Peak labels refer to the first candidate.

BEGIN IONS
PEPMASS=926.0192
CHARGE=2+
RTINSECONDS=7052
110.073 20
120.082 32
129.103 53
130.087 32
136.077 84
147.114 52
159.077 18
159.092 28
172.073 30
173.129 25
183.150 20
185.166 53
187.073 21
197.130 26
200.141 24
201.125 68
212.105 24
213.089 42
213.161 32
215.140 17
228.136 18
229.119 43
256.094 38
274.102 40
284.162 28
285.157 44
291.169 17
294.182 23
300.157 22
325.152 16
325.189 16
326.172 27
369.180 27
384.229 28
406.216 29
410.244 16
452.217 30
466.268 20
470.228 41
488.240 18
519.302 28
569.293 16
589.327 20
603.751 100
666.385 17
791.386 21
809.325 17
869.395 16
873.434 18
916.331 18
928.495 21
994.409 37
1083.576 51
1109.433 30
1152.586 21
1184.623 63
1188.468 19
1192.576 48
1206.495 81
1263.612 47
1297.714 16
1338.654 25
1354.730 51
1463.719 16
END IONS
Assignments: 120.08 [immonium F], 129.10 [y1-H2O], 130.09 [y1-NH3], 147.11 [y1], 185.17 [a2], 213.16 [b2], 228.14 [int(GLG)], 285.16 [int(NGL)], 294.18 [y2], 384.23 [b4], 466.27 [y4], 666.39 [y6], 1083.58 [y11], 1184.62 [y12], 1297.71 [y13], 1354.73 [y14]
Match: LVNGLGLTGTTASSLTAFK
Probability correct: 99%
PTMs: none
Chemical formula: C82H139N21O27
Theoretical neutral mass: 1850.0149 Da
Error: +4.8 ppm
Intensity explained: 29%
Cleavages seen: 10 of 18
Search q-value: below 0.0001
Protein: ATP synthase subunit d, mitochondrial (ATP7, Q59PV8)
Residues: 17-35
Residues the ladder does not order: L1-V2, N3-G4, G9-S13, S14-L15, T16-A17
Likely co-fragmented peptide: LPDWGEYQNEVLC(+57.02)VK, 2+, precursor 925.45. Ions: 326.17 [b3], 406.22 [y3], 519.30 [y4], 1152.59 [y9]

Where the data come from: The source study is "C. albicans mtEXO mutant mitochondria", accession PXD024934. The sample under study is from Candida albicans. Experimental condition: material: isolated mitochondria; extract: FASP trypsin digest. Digestion was done with trypsin. Instrument: LTQ Orbitrap Elite (fragmentation by HCD).